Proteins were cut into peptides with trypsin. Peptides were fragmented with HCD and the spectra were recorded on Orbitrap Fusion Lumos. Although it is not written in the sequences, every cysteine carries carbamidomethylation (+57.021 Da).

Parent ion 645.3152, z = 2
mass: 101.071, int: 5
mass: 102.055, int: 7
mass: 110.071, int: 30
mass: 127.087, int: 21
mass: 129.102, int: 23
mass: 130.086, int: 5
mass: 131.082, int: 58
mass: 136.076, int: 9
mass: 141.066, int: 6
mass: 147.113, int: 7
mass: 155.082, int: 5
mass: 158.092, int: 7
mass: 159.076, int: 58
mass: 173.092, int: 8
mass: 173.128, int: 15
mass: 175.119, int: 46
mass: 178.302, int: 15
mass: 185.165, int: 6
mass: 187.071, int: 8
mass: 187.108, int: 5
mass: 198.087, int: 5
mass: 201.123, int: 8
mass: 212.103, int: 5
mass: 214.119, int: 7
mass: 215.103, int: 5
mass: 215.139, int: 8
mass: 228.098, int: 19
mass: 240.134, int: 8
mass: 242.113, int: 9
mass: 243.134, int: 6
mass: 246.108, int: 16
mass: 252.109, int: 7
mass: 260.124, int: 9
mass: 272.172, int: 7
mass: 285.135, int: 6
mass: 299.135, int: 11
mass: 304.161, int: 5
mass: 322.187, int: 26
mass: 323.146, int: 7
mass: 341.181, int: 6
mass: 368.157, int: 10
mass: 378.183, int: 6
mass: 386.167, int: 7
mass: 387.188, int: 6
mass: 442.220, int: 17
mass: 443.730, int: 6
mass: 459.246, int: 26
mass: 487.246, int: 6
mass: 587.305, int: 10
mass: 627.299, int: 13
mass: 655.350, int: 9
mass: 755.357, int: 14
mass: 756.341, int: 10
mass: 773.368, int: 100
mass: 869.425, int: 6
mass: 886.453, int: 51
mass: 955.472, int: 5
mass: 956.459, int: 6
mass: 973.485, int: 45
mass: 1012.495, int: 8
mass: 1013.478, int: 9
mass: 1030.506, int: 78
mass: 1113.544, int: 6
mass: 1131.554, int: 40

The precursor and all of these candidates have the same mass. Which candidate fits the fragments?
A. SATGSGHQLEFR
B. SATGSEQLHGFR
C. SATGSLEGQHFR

Candidate C: SATGSLEGQHFR. b and y ions matched: 10 for A, 10 for B and 14 for C.

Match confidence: 99%
Fragment ions: 175.119 -> y1, 322.187 -> y2, 459.246 -> y3, 587.305 -> y4, 773.368 -> y6, 387.188 -> y6 2+, 886.453 -> y7, 443.730 -> y7 2+, 973.485 -> y8, 487.246 -> y8 2+, 1030.506 -> y9, 1131.554 -> y10, 159.076 -> b2, 260.124 -> b3, 158.092 -> y1-NH3, 442.220 -> y3-NH3, 627.299 -> y5-NH3, 755.357 -> y6-H2O, 756.341 -> y6-NH3, 378.183 -> y6-H2O 2+, 869.425 -> y7-NH3, 955.472 -> y8-H2O, 956.459 -> y8-NH3, 1012.495 -> y9-H2O, 1013.478 -> y9-NH3, 1113.544 -> y10-H2O, 141.066 -> b2-H2O, 242.113 -> b3-H2O, 299.135 -> b4-H2O, 386.167 -> b5-H2O, 131.082 -> a2, 155.082 -> int AT-H2O, 173.092 -> int AT, 173.128 -> int SL-CO, 187.071 -> int EG, 201.123 -> int SL, 215.139 -> int LE-CO, 228.098 -> int TGS-H2O, 243.134 -> int LE, 246.108 -> int TGS, 285.135 -> int HF, 323.146 -> int GQH, 101.071 -> immonium Q, 102.055 -> immonium E, 110.071 -> immonium H